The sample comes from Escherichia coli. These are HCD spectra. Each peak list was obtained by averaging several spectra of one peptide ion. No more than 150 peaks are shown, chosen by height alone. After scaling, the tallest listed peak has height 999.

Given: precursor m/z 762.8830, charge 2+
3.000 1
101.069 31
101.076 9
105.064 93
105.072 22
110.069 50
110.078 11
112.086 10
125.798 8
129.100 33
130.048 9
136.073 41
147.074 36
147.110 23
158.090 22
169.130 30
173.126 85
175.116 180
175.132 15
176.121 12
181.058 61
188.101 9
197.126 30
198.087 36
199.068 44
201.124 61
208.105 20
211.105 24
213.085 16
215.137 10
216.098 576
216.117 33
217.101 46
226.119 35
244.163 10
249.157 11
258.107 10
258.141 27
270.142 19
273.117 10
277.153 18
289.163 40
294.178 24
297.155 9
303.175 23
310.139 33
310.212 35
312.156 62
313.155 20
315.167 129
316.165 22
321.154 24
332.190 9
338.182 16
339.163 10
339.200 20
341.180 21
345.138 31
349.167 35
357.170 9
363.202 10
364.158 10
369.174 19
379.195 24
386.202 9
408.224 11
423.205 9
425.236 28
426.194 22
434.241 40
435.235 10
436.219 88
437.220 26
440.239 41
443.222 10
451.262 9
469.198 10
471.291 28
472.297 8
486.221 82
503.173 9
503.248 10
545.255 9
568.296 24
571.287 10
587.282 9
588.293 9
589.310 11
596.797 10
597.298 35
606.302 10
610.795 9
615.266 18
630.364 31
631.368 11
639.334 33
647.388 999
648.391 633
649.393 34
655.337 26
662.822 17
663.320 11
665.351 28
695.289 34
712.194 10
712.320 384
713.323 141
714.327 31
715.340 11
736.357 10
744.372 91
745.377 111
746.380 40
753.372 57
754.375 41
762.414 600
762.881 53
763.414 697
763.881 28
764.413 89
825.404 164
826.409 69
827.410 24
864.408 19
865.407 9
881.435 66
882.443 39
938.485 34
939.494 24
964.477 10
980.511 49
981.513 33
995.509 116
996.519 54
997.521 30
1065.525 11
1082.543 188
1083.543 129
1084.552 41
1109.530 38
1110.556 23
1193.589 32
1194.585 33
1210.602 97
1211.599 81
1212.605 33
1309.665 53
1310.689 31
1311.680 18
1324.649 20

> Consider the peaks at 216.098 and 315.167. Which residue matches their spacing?
They sit 99.069 apart, and that matches valine (V) (residue mass 99.068).

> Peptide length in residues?
Length: 13 residues.

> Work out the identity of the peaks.
101.07 immonium Q; 110.07 immonium H; 112.09 immonium R-NH3; 158.09 y(1)-NH3; 175.12 y(1); 176.12 y(1) isotope; 188.10 a(2); 198.09 b(2)-H2O; 199.07 b(2)-NH3; 216.10 b(2); 217.10 b(2) isotope; 258.14 internal SGI; 273.12 internal QSG; 297.16 b(3)-H2O; 315.17 b(3); 316.17 b(3) isotope; 349.17 y(2); 364.16 internal PEH; 386.20 internal QSGI; 426.19 b(4)-NH3; 443.22 b(4); 469.20 y(3)-NH3; 486.22 y(3); 587.28 b(6); 596.80 y(10)-H2O++; 615.27 y(4); 655.34 y(11)++; 695.29 y(5)-NH3; 712.32 y(5); 713.32 y(5) isotope; 714.33 y(5) 2nd isotope; 715.34 y(5) 3rd isotope; 762.88 p++; 825.40 y(6); 826.41 y(6) isotope; 827.41 y(6) 2nd isotope; 938.49 y(7); 939.49 y(7) isotope; 995.51 y(8); 996.52 y(8) isotope; 997.52 y(8) 2nd isotope; 1065.53 y(9)-NH3; 1082.54 y(9); 1083.54 y(9) isotope; 1084.55 y(9) 2nd isotope; 1210.60 y(10); 1211.60 y(10) isotope; 1212.61 y(10) 2nd isotope; 1309.67 y(11); 1310.69 y(11) isotope; 1311.68 y(11) 2nd isotope

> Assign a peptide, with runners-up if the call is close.
SQVQSGILPEHC[+71.0371]R
Est. probability: 0.99
Runners-up: none found

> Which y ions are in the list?
y1, y2, y3, y4, y5, y6, y7, y8, y9, y10 and y11.

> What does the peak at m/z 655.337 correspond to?
The ion y(11)++ accounts for m/z 655.337: the last 11 residues (VQSGILPEHCR), charge 2+.

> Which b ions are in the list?
b2, b3, b4 and b6.

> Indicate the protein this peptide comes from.
Dye-decolorizing peroxidase YfeX (yfeX, P76536), residues 2 to 14.